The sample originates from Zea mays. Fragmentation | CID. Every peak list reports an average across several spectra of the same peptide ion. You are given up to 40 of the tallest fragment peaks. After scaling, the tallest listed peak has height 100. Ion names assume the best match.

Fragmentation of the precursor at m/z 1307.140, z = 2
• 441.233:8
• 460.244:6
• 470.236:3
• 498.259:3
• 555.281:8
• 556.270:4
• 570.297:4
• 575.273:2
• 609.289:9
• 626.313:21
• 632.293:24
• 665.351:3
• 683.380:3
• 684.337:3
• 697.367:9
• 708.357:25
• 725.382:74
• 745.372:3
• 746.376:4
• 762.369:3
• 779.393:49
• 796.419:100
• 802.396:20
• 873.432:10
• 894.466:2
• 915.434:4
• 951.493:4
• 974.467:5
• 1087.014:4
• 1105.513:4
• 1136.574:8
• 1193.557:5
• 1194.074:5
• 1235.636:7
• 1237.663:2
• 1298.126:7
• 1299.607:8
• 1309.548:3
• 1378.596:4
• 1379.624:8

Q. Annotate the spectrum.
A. 460.244 is y4, 575.273 is y5, 632.293 is y6, 745.372 is y7, 802.396 is y8, 873.432 is y9, 974.467 is y10, 1105.513 is y11, 1378.596 is y14, 1087.014 is y22²⁺, 1193.557 is y24²⁺, 441.233 is b4, 555.281 is b5, 626.313 is b6, 725.382 is b7, 796.419 is b8, 1136.574 is b11, 1235.636 is b12, 609.289 is b6-NH3, 708.357 is b7-NH3, 779.393 is b8-NH3, 1298.126 is parent-H2O²⁺, 1194.074 is y24²⁺ 13C

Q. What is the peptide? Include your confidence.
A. {"NINVNAVAPGWVASDMTAGLGDGVER": 0.99}

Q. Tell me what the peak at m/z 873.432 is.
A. The ion at m/z 873.432 is y9, corresponding to the last 9 residues (AGLGDGVER), charge 1+.

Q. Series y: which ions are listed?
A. y4, y5, y6, y7, y8, y9, y10, y11, y14, y22 and y24.

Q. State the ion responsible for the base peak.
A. Assignment for m/z 796.419: b8, i.e. the first 8 residues (NINVNAVA), charge 1+.